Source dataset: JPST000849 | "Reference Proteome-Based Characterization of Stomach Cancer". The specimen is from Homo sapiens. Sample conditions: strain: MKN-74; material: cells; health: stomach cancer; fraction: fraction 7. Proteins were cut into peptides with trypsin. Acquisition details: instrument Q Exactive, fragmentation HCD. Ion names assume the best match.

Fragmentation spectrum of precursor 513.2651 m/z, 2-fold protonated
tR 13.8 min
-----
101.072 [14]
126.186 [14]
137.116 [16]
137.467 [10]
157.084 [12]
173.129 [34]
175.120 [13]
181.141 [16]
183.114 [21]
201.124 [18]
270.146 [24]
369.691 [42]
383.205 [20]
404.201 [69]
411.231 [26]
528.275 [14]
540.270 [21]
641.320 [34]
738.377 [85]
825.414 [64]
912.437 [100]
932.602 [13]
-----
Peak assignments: y1 181.141 | y3 411.231 | y4 540.270 | y5 641.320 | y6 738.377 | y6++ 369.691 | y7 825.414 | y8 912.437 | b2 201.124 | y7-H2O++ 404.201 | b2-H2O 183.114 | b3-H2O 270.146 | a2 173.129
Best match: ISSPTETER(+6) (confident)
Calculated monoisotopic mass: 1024.5132 Da | Precursor mass error: +2.4 ppm | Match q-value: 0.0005 | Source protein: Protein S100-A11 (S100A11, P31949) | Protein positions: 4-12 | Stretches of unproven order: T7-E8